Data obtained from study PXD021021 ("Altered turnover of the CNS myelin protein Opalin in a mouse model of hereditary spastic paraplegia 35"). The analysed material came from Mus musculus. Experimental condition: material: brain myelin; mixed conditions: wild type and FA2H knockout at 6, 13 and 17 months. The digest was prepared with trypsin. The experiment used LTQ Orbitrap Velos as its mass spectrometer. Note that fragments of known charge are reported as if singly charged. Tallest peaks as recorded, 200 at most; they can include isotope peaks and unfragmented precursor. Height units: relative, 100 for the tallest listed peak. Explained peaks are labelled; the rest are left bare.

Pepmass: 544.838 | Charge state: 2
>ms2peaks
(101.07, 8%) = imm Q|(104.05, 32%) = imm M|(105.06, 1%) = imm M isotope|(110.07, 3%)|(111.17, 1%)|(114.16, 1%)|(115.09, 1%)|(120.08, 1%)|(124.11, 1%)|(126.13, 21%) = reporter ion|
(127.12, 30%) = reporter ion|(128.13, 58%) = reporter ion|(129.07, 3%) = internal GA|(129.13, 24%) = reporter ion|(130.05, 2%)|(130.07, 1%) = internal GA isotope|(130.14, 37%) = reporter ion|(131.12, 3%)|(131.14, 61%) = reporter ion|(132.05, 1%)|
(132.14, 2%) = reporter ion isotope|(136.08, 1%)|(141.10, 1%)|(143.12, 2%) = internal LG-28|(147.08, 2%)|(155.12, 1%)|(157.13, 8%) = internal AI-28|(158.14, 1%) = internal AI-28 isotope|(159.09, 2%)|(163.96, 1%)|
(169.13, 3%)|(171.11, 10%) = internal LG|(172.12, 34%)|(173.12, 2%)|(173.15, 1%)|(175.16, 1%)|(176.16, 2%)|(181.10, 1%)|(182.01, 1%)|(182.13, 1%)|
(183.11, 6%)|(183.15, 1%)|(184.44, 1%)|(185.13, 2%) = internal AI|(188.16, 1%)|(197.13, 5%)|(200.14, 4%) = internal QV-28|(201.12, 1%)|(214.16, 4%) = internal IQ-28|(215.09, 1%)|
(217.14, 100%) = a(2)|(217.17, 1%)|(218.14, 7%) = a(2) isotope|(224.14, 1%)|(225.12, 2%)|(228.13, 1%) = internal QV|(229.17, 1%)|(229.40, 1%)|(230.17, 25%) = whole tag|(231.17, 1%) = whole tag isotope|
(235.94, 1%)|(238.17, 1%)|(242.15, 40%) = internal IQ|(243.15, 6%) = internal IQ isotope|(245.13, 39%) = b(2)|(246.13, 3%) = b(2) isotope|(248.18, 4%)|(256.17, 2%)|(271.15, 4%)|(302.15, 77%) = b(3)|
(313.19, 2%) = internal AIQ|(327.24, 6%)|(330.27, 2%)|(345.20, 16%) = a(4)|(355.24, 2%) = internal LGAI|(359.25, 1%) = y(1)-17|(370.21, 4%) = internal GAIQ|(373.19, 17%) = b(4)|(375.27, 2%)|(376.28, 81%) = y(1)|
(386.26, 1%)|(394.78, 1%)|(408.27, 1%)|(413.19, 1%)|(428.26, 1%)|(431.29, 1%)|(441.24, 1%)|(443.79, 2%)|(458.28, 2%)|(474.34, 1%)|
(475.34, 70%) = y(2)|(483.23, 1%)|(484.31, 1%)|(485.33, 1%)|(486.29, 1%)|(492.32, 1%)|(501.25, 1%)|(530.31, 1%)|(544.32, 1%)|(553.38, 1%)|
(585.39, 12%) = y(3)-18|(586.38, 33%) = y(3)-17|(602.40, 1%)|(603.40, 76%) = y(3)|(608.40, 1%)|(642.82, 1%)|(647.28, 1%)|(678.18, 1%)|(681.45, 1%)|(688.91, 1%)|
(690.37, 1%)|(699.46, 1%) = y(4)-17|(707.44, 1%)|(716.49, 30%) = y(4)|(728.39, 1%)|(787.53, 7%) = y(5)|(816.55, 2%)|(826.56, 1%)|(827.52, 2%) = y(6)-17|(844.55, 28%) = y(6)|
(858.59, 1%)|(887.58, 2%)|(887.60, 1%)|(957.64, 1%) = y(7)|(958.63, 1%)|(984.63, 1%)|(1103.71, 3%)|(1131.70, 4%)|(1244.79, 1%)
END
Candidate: MLGAIQVK[TMT6plex], confident
Elemental formula: C46[13C]4H90N11[15N]O12S
Theoretical neutral mass: 1087.6626 Da
Intensity explained: 87%
Bond coverage: 7 of 7
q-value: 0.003
Organism: Mus musculus
Neutral mass: 1087.661 Da
Order not fixed by the main ion series: none